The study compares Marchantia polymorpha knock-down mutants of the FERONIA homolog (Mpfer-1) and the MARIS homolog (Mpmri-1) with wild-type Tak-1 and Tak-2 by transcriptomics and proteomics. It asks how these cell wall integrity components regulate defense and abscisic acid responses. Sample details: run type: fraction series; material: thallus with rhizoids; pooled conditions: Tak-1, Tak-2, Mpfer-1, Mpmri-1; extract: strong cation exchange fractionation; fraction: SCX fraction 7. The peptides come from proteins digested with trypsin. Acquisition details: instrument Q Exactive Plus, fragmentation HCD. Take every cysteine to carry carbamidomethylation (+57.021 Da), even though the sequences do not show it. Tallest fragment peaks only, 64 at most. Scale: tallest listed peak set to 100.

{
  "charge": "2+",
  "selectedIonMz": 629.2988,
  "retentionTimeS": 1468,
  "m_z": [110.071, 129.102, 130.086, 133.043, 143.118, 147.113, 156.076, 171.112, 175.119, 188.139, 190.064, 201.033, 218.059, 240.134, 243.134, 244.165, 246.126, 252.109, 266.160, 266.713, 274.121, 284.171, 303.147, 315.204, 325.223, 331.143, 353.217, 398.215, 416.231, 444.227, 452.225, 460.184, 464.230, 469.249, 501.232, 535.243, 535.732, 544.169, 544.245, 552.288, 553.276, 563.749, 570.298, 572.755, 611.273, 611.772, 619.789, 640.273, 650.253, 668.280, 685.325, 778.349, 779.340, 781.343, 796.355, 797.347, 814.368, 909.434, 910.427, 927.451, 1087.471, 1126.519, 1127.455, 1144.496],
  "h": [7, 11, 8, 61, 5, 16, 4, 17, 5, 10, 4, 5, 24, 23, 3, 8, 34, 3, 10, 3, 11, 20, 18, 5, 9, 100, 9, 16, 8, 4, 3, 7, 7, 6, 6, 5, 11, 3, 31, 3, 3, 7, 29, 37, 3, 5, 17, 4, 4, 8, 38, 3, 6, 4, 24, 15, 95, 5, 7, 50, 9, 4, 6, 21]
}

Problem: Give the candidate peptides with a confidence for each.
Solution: LGCIEDTANHK (prob. 99%)

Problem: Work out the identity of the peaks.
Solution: imm. H (110.07), y1-H2O (129.10), y1-NH3 (130.09), imm. C(cam) (133.04), a2 (143.12), y1 (147.11), b2 (171.11), GC-CO internal (190.06), GC internal (218.06), IE internal (243.13), CI-CO internal (246.13), NH internal (252.11), y2-H2O (266.16), CI internal (274.12), y2 (284.17), a3 (303.15), b3 (331.14), y3 (398.22), a4 (416.23), b4 (444.23), y4-NH3 (452.23), GCIE internal (460.18), y8^2 (464.23), y4 (469.25), y9-H2O^2 (535.24), y9-NH3^2 (535.73), y9^2 (544.25), y5-H2O (552.29), y5-NH3 (553.28), y10-H2O^2 (563.75), y5 (570.30), y10^2 (572.76), y6 (685.33), y7-H2O (796.36), y7-NH3 (797.35), y7 (814.37), y8-H2O (909.43), y8-NH3 (910.43), y8 (927.45), y10 (1144.50)

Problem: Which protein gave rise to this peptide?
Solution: Histidine kinase/HSP90-like ATPase domain-containing protein (AXG93_1217s1120, A0A176VSW0), residues 544 to 554; it is shared, with other genes numbering 1.

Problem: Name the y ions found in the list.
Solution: y1, y2, y3, y4, y5, y6, y7, y8, y9 and y10.